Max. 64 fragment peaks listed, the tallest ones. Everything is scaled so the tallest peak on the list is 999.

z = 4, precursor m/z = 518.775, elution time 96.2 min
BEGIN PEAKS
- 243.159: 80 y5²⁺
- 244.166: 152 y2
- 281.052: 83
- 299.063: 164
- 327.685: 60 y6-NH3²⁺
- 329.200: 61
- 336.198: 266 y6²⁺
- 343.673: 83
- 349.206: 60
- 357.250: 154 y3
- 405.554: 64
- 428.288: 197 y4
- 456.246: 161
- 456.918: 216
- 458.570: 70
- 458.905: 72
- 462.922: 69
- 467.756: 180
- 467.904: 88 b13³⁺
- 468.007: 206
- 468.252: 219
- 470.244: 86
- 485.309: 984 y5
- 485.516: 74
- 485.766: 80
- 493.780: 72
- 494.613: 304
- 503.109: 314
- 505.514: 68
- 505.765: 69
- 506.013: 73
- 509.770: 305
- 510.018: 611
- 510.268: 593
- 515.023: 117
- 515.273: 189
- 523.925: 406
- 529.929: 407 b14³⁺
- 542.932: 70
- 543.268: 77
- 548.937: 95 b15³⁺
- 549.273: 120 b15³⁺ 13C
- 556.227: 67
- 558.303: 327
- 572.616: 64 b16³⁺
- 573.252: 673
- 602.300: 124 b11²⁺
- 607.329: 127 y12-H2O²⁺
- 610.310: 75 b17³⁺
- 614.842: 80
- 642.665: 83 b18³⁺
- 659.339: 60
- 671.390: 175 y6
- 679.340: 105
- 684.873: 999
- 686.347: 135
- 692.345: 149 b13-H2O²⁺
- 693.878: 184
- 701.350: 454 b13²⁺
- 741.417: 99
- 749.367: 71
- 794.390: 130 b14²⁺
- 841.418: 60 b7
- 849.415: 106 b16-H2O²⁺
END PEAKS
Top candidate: DAHYLLQPHGAPTWGAIPK
Probability: 90%
Theoretical neutral mass: 2071.0639 Da; Explained intensity: 34%; Cleavages seen: 8 of 18; Organism: Mus musculus; Measured neutral mass: 2071.071 Da

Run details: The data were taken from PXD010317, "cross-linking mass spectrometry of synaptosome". The sample was obtained from Mus musculus. Conditions of this sample: run type: fraction series; strain: C57BL/6; material: cerebellum; extract: synaptosome fraction; treatment: DSSO cross-linking; fraction: SCX fraction 17. enzyme=trypsin. MS2 spectra: CID, acquired on LTQ Orbitrap Elite.